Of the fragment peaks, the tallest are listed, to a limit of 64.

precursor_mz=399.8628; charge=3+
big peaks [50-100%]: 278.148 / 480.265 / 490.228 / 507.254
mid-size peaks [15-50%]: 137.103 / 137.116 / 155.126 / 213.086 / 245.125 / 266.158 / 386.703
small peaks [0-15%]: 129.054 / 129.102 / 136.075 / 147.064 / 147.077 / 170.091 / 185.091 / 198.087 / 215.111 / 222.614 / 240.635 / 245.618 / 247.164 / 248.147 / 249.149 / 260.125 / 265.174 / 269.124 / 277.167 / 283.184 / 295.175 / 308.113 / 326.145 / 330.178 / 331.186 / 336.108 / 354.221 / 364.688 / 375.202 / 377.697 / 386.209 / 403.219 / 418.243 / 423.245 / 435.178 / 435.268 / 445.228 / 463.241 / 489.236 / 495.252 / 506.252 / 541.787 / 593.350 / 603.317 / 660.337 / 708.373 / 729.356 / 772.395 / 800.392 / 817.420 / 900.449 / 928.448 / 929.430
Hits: {"QR[Label:13C(6)15N(4)]PDLGS[Phospho]AQK[Label:13C(6)15N(2)]": "99%"}
PTMs: a heavy SILAC label on R2, phosphorylation on S7 and a heavy SILAC label on K10; Molecular formula: C33[13C]12H79N10[15N]6O19P; Monoisotopic mass: 1196.5670 Da; Mass error: -0.3 ppm; Bonds covered: 5 of 9; Source protein: DNA replication licensing factor MCM4 (MCM4, P33991); Protein positions: 114-123; Precursor neutral mass: 1196.567 Da; Stretches of unproven order: Q1-R2, P3-D4, L5-S7
Fragment annotation:
155.126,y1
283.184,y2
354.221,y3
295.175,b2
507.254,b4
137.116,y1-H2O
265.174,y2-H2O
266.158,y2-NH3
423.245,y4-H3PO4
480.265,y5-H3PO4
240.635,y5-H3PO4++
593.350,y6-H3PO4
708.373,y7-H3PO4
403.219,y8-H3PO4++
277.167,b2-H2O
278.148,b2-NH3
375.202,b3-NH3
489.236,b4-H2O
490.228,b4-NH3
245.125,b4-H2O++
245.618,b4-NH3++
603.317,b5-NH3
660.337,b6-NH3
330.178,b6-H2O++
817.420,b8-H3PO4
185.091,int(PD-CO)
213.086,int(PD)

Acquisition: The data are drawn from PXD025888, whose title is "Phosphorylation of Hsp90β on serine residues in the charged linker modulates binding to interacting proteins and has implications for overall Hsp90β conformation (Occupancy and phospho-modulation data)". The sample originates from Homo sapiens. The mass spectrometer was Orbitrap Fusion.